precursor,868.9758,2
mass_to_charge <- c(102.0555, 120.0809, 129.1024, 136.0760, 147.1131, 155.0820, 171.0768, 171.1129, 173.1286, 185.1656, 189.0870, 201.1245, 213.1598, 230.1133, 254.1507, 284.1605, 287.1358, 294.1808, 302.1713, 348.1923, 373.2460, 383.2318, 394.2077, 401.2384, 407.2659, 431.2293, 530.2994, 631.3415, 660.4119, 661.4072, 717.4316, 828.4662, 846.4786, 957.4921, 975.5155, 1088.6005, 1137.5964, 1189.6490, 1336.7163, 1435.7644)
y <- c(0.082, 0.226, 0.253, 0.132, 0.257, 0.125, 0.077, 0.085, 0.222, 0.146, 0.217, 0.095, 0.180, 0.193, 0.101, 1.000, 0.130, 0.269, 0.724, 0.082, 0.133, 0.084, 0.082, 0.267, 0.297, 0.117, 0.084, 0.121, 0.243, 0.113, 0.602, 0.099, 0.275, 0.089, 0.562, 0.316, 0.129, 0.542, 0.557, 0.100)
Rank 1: TSIVFTLEEGPGVLFK [0.99]
Modified residues: none
Formula: C82H129N17O24
Calculated mass: 1735.9396 Da
Precursor error: -1.5 ppm
Backbone bonds with an ion: 12 of 15
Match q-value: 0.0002
Observed mass: 1735.937 Da
What each peak is: 102.0555: Imm-E, 120.0809: Imm-F, 129.1024: y1-H2O, 147.1131: y1, 155.0820: GP internal, 171.0768: b2-H2O, 173.1286: SI-CO internal, 185.1656: IV-CO internal, 189.0870: b2, 201.1245: SI internal, 213.1598: IV internal, 254.1507: PGV internal, 284.1605: b3-H2O, 294.1808: y2, 302.1713: b3, 348.1923: VFT internal, 373.2460: a4, 383.2318: b4-H2O, 401.2384: b4, 407.2659: y3, 530.2994: b5-H2O, 631.3415: b6-H2O, 660.4119: y6, 717.4316: y7, 828.4662: y8-H2O, 846.4786: y8, 975.5155: y9, 1088.6005: y10, 1189.6490: y11, 1336.7163: y12

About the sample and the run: The specimen is from Marchantia polymorpha. The proteins had been digested by trypsin. The mass spectrometer used was Q Exactive, with HCD as the fragmentation method.